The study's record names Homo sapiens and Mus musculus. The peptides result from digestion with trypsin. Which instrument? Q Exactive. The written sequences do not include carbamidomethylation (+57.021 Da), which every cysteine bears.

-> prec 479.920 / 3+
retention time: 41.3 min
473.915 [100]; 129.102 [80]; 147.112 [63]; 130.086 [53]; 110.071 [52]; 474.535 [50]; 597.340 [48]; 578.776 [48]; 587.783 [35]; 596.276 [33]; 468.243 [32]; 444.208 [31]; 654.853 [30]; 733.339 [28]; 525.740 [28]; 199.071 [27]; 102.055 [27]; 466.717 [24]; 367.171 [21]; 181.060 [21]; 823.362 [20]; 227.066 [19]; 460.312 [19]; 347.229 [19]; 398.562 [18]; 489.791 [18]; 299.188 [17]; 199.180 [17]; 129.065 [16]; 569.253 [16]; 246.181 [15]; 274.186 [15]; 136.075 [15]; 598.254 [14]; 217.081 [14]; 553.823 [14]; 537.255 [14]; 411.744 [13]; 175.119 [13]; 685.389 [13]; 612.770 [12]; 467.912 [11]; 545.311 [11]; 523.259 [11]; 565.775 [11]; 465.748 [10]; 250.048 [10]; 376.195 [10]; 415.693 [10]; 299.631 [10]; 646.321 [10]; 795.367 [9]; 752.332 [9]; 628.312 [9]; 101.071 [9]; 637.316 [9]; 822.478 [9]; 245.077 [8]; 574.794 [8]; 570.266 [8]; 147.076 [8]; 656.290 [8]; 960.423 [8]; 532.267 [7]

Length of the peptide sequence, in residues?
13 residues.

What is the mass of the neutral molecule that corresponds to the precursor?
From (m/z − 1.00728) × 3 we get 1436.738 Da.

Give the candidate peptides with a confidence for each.
1) EDSQRPGAHLTVK [almost certain]

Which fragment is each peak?
147.11 → y1+
246.18 → y2+
347.23 → y3+
460.31 → y4+
299.19 → y5++
822.48 → y8+
411.74 → y8++
489.79 → y9++
553.82 → y10++
597.34 → y11++
398.56 → y11+++
654.85 → y12++
245.08 → b2+
646.32 → b12++
129.10 → y1-H2O+
130.09 → y1-NH3+
545.31 → y10-NH3++
227.07 → b2-H2O+
598.25 → b5-H2O+
299.63 → b5-H2O++
752.33 → b7-H2O+
823.36 → b8-H2O+
960.42 → b9-H2O+
537.26 → b10-H2O++
587.78 → b11-H2O++
637.32 → b12-H2O++
102.06 → a1+
217.08 → a2+
473.92 → parent-H2O+++
129.07 → int. GA
101.07 → imm(Q)
110.07 → imm(H)